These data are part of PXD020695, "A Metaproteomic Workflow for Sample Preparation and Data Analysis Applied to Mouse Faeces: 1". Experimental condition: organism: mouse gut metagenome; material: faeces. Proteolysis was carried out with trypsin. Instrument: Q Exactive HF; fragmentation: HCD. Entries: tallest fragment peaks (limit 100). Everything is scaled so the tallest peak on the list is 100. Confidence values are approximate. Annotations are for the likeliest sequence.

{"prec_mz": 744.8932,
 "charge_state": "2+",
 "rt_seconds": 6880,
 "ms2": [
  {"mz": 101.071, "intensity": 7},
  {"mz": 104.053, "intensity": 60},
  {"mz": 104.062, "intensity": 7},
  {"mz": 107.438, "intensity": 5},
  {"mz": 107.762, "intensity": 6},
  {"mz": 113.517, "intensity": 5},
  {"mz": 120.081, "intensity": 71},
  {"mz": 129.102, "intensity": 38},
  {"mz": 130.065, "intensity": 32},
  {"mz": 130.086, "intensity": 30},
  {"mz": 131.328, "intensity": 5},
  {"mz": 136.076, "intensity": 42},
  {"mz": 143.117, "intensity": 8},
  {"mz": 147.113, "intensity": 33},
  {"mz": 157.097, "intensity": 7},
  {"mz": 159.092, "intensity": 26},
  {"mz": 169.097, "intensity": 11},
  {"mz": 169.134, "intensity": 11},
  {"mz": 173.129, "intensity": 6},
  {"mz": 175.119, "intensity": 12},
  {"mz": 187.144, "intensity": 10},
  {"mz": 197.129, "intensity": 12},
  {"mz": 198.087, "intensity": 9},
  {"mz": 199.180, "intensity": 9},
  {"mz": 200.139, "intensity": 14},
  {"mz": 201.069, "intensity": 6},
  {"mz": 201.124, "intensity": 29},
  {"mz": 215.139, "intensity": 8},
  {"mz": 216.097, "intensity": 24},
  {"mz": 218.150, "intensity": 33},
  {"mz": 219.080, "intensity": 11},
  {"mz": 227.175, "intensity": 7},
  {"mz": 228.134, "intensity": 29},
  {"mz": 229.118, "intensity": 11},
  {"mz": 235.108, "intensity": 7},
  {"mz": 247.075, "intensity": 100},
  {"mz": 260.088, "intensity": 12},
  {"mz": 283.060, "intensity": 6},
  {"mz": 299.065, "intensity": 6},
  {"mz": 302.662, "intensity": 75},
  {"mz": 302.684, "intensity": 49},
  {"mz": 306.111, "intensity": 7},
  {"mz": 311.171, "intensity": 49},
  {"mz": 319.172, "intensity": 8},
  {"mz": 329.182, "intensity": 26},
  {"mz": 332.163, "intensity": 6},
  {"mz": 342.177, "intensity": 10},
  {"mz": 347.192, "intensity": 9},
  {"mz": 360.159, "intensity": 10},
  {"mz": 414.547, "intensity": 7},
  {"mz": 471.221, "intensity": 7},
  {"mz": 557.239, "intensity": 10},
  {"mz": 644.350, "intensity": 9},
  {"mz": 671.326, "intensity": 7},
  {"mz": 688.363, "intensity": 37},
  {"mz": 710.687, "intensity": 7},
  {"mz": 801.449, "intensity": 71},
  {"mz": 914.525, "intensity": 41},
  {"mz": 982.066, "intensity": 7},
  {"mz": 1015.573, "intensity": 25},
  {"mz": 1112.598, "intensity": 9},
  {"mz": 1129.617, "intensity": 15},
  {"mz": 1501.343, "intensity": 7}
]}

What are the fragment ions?
ion	m/z
immonium M	104.053
y1-18	129.102
y1-17	130.086
y1	147.113
int(TI-28)	187.144
int(TI-18)	197.129
int(NT-18)	198.087
int(IL-28)	199.180
y2-18	200.139
y2-17	201.124
int(TI)	215.139
int(NT)	216.097
y2	218.150
a2	219.080
int(IL)	227.175
int(IN)	228.134
int(DI)	229.118
b2	247.075
y3-18	329.182
a3	332.163
int(LNN)	342.177
y3	347.192
b3	360.159
int(NNLE)	471.221
b5-18	557.239
y6	688.363
y7	801.449
y8	914.525
y9	1015.573
y10-17	1112.598
y10	1129.617

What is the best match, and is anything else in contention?
#1 MDINTILNNLEAK 0.99